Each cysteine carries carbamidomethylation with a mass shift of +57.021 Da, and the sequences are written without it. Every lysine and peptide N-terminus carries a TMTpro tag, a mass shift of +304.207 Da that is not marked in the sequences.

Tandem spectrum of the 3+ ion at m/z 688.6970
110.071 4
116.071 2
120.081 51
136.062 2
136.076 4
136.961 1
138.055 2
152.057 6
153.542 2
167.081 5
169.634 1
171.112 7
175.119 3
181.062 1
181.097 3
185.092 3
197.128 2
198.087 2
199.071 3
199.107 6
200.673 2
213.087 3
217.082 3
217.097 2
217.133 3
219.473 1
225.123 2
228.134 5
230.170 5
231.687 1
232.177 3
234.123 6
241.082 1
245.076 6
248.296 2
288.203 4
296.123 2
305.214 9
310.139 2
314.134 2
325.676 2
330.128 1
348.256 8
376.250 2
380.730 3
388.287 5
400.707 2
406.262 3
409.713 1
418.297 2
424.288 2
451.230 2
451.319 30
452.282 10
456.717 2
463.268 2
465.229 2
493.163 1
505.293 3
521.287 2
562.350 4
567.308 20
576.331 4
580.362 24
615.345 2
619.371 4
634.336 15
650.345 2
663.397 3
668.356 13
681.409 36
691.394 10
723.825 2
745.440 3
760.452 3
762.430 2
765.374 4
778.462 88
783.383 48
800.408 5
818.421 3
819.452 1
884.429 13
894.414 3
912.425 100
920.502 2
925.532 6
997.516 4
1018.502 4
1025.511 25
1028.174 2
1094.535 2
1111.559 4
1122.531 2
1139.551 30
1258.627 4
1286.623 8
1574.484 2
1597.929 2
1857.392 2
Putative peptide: FDTDELNFPTEK [near certain, 99%]
Mods: only the fixed ones
Chemical formula: C81[13C]14H144N16[15N]4O30
Calculated mass: 2063.0708 Da
Error: -0.8 ppm
Intensity explained: 76%
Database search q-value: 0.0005
Protein: Sodium/potassium-transporting ATPase subunit alpha-2 (Atp1a2, P06686)
Residues: 568-579
Protein's organism: Rattus norvegicus
Precursor neutral mass: 2063.069 Da
Residues whose order the peaks leave open: none
Interpreted peaks:
m/z 451.319: y1
m/z 580.362: y2
m/z 681.409: y3
m/z 778.462: y4
m/z 925.532: y5
m/z 463.268: y5^2
m/z 452.282: b1
m/z 567.308: b2
m/z 668.356: b3
m/z 783.383: b4
m/z 912.425: b5
m/z 1025.511: b6
m/z 1139.551: b7
m/z 1286.623: b8
m/z 562.350: y2-H2O
m/z 663.397: y3-H2O
m/z 760.452: y4-H2O
m/z 380.730: y4-H2O^2
m/z 650.345: b3-H2O
m/z 765.374: b4-H2O
m/z 894.414: b5-H2O
m/z 1122.531: b7-NH3
m/z 424.288: a1
m/z 884.429: a5
m/z 997.516: a6
m/z 1111.559: a7
m/z 1258.627: a8
m/z 171.112: internal PT-CO
m/z 181.097: internal PT-H2O
m/z 199.071: internal DT-H2O
m/z 199.107: internal PT
m/z 217.082: internal DT
m/z 228.134: internal LN
m/z 245.076: internal DE
m/z 120.081: F immonium
m/z 305.214: intact tag

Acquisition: The sample originates from Rattus norvegicus. The sample: material: hippocampus; time: aged (70 weeks old at start); extract: phosphopeptide enrichment; tmt mix: ethanol gavage and water gavage rats; fraction: 11. Protease used: trypsin. Instrument: Q Exactive HF.